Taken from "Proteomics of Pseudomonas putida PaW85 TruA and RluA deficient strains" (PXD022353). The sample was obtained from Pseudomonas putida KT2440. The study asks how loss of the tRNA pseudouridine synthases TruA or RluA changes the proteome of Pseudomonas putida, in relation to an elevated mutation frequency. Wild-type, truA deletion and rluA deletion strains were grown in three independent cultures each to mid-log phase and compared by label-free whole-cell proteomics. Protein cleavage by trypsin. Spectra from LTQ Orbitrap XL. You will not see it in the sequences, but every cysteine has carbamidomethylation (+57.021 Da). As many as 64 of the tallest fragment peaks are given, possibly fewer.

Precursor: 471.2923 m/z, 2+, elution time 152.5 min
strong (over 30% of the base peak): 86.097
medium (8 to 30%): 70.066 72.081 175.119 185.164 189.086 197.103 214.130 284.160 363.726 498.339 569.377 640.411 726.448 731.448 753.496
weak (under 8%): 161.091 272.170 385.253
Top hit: STLAALIPR
Conf.: very strong, 99%
Competing matches: none close
Share of listed intensity explained: 68%
Cleavages seen: 7 of 8
Protein: ATP-dependent lipid A-core flippase (msbA, Q88D92)
Taxon: Pseudomonas putida
Neutral mass: 940.570 Da
Order not shown by the fragments: S1-T2
Ion assignments: 70.066 = imm. P, 86.097 = imm. L/I, 161.091 = a(2), 175.119 = y(1), 189.086 = b(2), 272.170 = y(2), 284.160 = b(3)-H2O, 385.253 = y(3), 498.339 = y(4), 569.377 = y(5), 640.411 = y(6), 753.496 = y(7)